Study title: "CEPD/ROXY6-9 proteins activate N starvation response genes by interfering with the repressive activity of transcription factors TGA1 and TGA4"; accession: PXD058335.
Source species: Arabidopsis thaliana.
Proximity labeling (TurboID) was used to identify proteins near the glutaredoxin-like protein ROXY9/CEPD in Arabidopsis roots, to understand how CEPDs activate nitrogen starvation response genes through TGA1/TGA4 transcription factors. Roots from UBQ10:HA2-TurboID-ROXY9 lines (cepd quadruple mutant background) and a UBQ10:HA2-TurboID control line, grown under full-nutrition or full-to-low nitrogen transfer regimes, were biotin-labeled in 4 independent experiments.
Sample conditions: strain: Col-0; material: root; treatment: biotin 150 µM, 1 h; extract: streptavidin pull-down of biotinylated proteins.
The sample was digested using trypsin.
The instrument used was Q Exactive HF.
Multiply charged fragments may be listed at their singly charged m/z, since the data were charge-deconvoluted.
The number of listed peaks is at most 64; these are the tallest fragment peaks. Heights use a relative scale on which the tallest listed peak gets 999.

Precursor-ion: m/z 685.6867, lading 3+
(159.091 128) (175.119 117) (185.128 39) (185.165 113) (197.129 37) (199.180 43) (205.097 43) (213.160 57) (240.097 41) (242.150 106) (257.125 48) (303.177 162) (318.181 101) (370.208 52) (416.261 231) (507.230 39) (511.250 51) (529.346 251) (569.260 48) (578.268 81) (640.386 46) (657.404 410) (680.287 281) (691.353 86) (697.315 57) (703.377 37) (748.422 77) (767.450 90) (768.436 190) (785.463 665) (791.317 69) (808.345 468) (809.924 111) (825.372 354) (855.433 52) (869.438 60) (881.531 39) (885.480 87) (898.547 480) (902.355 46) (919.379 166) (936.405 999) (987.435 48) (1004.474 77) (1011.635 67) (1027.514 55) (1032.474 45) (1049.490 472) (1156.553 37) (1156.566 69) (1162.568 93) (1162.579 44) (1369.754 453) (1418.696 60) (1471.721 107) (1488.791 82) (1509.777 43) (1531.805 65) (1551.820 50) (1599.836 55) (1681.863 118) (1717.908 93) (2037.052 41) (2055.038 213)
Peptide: no confident match
Neutral mass: 2054.038 Da